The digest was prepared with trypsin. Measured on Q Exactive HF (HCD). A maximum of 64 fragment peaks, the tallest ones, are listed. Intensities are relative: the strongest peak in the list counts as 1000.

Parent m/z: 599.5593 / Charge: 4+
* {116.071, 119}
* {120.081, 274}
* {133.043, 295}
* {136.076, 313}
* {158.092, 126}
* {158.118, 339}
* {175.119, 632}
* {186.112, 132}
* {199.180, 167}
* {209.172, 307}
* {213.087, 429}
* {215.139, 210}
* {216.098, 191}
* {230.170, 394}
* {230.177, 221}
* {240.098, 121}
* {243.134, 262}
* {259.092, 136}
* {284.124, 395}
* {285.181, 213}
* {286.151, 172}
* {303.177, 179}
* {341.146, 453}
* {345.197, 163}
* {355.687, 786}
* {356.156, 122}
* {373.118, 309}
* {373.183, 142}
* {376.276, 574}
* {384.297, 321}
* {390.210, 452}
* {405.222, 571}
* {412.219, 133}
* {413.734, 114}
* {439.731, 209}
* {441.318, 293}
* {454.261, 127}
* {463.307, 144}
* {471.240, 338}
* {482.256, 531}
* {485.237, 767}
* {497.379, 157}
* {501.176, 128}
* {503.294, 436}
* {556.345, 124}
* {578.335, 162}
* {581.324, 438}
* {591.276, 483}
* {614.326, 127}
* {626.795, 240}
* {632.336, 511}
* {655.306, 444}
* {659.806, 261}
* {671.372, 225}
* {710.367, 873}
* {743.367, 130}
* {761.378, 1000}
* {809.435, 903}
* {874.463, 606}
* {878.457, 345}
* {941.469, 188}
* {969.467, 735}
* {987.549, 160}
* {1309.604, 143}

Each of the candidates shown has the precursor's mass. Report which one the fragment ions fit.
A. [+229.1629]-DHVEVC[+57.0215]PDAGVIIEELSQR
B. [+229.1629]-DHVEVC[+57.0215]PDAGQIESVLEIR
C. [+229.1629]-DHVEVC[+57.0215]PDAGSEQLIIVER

Option A, [+229.1629]-DHVEVC[+57.0215]PDAGVIIEELSQR.

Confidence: 99%
Matched peaks: 761.378 (y(6)), 809.435 (b(5)), 710.367 (b(4)), 355.687 (b(4)^2), 485.237 (b(6)^2), 969.467 (b(6)), 175.119 (y(1)), 874.463 (y(7)), 405.222 (b(5)^2), 482.256 (b(2)), 632.336 (y(5)), 591.276 (b(8)^2), 341.146 (internal PDAG), 390.210 (y(3)), 655.306 (b(10)^2), 581.324 (b(3)), 503.294 (y(4)), 213.087 (internal PD), 284.124 (internal PDA), 230.170 (whole tag), 373.118 (internal C[+57.0215]PD), 133.043 (immonium C(cam)), 243.134 (internal IE), 626.795 (b(9)^2), 215.139 (internal IE-CO), 216.098 (internal SQ), 941.469 (a(6)), 303.177 (y(2)), 286.151 (y(2)-NH3), 345.197 (b(1)), 987.549 (y(8)), 1309.604 (b(10)), 373.183 (y(3)-NH3), 259.092 (internal EE), 743.367 (y(6)-H2O), 614.326 (y(5)-H2O), 454.261 (a(2)), 158.092 (y(1)-NH3)